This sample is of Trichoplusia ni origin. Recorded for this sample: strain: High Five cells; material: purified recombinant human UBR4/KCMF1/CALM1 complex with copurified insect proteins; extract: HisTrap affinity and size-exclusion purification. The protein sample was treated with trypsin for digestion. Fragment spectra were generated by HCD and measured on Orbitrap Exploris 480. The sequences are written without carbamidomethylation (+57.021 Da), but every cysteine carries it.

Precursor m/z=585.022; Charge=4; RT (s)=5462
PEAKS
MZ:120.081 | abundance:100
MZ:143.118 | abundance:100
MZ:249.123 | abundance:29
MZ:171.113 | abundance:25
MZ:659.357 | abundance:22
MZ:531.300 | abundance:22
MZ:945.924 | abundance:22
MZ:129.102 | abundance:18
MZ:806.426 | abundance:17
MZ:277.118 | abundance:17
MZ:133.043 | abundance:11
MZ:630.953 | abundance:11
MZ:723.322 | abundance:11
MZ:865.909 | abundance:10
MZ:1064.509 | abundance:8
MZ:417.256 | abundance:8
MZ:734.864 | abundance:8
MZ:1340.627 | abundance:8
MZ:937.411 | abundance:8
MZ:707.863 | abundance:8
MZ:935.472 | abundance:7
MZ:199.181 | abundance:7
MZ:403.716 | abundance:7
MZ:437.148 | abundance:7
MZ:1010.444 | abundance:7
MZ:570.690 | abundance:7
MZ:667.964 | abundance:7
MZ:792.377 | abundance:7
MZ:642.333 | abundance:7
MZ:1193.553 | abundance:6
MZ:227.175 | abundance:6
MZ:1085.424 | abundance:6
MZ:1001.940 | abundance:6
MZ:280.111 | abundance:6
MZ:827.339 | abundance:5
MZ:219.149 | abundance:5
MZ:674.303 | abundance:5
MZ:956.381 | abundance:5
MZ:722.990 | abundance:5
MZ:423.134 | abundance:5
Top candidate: AVFECFDKFEEEFQNGRGK (secure)
Formula: C104H149N27O33S | Source protein: Inner centromere protein A isoform X1 (LOC113502905, A0A7E5WIE1) | Protein positions: 28-46 | Measured neutral mass: 2336.059 Da
Peaks accounted for:
  120.081 immonium F
  129.102 y1-H2O
  133.043 immonium C(cam)
  143.118 a2
  171.113 b2
  249.123 int FE-CO
  277.118 int FE
  403.716 y7²⁺
  417.256 y4
  423.134 int CFD
  437.148 int FEC
  531.300 y5
  630.953 y15³⁺
  642.333 y6-NH3
  659.357 y6
  722.990 y17³⁺
  723.322 y17³⁺ iso1
  734.864 y12²⁺
  792.377 y13²⁺
  806.426 y7
  865.909 y14²⁺
  935.472 y8
  937.411 y15-NH3²⁺
  945.924 y15²⁺
  1001.940 y16-NH3²⁺
  1010.444 y16²⁺
  1064.509 y9
  1193.553 y10
  1340.627 y11